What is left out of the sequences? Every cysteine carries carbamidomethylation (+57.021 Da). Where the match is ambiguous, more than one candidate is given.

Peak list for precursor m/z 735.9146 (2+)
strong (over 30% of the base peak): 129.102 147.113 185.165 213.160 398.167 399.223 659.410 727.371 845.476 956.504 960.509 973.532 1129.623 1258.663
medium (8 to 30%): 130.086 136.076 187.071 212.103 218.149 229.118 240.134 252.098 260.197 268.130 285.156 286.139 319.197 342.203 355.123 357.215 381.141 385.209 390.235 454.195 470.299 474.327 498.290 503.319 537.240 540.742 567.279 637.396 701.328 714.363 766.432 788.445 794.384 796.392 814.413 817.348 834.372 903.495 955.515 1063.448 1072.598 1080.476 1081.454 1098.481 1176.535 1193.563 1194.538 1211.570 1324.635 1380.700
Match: IVEGVQGEGVIATAK
Posterior probability: 0.99
Other candidates: none close
Elemental formula: C64H111N17O22; Precursor mass error: +3.9 ppm; Share of listed intensity explained: 62%; Bond coverage: 12 of 14; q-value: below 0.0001; Protein: beta-glucosidase (SMACR_03290, A0A8S9A298); Residues: 235-249; Measured neutral mass: 1469.815 Da; Residues whose order the peaks leave open: I1-V2, G9-V10
Assigned peaks: {"y9+": 845.476, "a2+": 185.165, "b2+": 213.160, "y10+": 973.532, "y13+": 1258.663, "y1+": 147.113, "y12+": 1129.623, "y10-NH3+": 956.504, "y1-H2O+": 129.102, "y7+": 659.410, "b4+": 399.223, "y4+": 390.235, "y5+": 503.319, "internal-VEG": 286.139, "y11+": 1072.598, "y1-NH3+": 130.086, "y3+": 319.197, "internal-EG": 187.071, "y10-H2O+": 955.515, "a5+": 470.299, "y8+": 788.445, "internal-VE": 229.118, "y2+": 218.149, "b3+": 342.203, "b5+": 498.290, "internal-VEGV": 385.209, "internal-VEG-H2O": 268.130, "internal-GVQ": 285.156, "internal-IATA": 357.215}

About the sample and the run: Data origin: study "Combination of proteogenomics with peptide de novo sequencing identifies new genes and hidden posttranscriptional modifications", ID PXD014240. The sample derives from Sordaria macrospora. Sample details: strain: R19027 (wild type); genotype: wild type; genome: PRJNA391581; material: mycelium; time: 7 days; medium: BMM liquid medium; method: trypsin digestion, pH 8. The protein sample was treated with trypsin for digestion.